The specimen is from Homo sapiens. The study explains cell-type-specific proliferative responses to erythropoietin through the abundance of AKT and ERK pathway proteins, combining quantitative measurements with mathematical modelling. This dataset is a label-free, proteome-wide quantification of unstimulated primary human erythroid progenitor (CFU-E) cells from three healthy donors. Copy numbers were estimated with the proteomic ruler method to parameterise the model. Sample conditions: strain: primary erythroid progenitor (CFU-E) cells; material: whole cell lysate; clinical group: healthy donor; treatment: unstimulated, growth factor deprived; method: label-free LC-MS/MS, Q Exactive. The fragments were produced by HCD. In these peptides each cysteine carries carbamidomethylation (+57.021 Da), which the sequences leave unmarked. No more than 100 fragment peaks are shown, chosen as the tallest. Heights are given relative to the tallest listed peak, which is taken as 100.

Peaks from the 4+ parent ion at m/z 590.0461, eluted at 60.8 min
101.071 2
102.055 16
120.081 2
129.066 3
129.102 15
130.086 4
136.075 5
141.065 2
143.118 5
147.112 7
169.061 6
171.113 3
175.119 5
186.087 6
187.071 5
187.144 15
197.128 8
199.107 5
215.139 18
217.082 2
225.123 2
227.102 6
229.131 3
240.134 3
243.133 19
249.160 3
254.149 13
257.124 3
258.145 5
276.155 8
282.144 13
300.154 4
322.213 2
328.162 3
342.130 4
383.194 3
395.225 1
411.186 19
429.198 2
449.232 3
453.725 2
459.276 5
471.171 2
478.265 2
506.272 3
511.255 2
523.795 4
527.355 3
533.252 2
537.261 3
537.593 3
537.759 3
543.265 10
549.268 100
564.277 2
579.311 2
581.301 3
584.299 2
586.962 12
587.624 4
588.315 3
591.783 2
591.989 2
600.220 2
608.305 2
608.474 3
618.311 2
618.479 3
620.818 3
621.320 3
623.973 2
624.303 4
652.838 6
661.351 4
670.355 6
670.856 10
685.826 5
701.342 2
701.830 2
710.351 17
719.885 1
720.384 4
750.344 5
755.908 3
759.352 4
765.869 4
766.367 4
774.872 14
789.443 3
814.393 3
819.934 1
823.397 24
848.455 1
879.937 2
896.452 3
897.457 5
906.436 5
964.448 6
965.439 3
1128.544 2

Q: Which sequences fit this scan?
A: [+42.0106]-KEGLELPEDEEEKKKQEEK [fairly high]

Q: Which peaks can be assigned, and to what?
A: y1 (147.112); y2 (276.155); y4 (533.252); y5 (661.351); y6 (789.443); y6++ (395.225); y7++ (459.276); y8++ (523.795); y9++ (588.315); y10++ (652.838); y11++ (710.351); y12++ (774.872); y13++ (823.397); y13+++ (549.268); y14++ (879.937); y14+++ (586.962); b1 (171.113); b2 (300.154); b10++ (591.783); y1-H2O (129.102); y1-NH3 (130.086); y2-H2O (258.145); y9-H2O++ (579.311); y11-H2O++ (701.342); y11-NH3++ (701.830); y12-H2O++ (765.869); y13-H2O++ (814.393); b2-H2O (282.144); a1 (143.118); int(EG-H2O) (169.061); int(EG) (187.071); int(PE-CO) (199.107); int(LE-CO) (215.139); int(LE-H2O) (225.123); int(PE) (227.102); int(LE) (243.133); int(PED) (342.130); int(EGLE) (429.198); int(PEDE) (471.171); Imm-Q (101.071); Imm-E (102.055); y12-H2O++ isotope (766.367)
Probably mixed in: AGGAAVVITEPEHTKER, charge 3, m/z 588.98; its peaks: b2 (129.066); y1 (175.119); b3 (186.087); b4 (257.124); b5 (328.162); y7 (896.452)